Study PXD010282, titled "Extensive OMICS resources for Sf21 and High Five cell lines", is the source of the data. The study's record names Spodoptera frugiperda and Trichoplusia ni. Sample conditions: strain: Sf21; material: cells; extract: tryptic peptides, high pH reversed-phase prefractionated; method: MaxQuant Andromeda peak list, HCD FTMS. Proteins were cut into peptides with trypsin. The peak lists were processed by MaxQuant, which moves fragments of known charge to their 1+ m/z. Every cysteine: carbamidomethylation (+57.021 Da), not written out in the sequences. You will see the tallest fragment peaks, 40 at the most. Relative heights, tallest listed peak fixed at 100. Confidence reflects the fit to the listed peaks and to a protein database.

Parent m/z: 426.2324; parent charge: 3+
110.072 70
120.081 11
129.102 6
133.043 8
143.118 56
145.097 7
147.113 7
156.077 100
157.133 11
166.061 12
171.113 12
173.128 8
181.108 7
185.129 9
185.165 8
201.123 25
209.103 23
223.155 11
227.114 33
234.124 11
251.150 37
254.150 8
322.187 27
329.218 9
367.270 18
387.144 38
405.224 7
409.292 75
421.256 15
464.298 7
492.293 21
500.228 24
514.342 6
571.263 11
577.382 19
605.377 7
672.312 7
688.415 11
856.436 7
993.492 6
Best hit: AVLHALTALCAH 99%
Modifications: only the fixed ones
Calculated mass: 1275.6758 Da
Matched intensity: 72%
Backbone bonds with an ion: 10 of 11
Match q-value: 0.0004
Measured neutral mass: 1275.675 Da
Order taken from the database: A1-V2
Ion assignments: y1 at 156.077, y2 at 227.114, y3 at 387.144, y4 at 500.228, y5 at 571.263, y6 at 672.312, y8 at 856.436, y9 at 993.492, b2 at 171.113, b4 at 421.256, b5 at 492.293, b6 at 605.377, y2-H2O at 209.103, b7-H2O at 688.415, a2 at 143.118, a5 at 464.298, a6 at 577.382, AL-CO internal at 157.133, AL internal at 185.129, LH-CO internal at 223.155, LH internal at 251.150, LHA internal at 322.187, imm. H at 110.072, imm. C(cam) at 133.043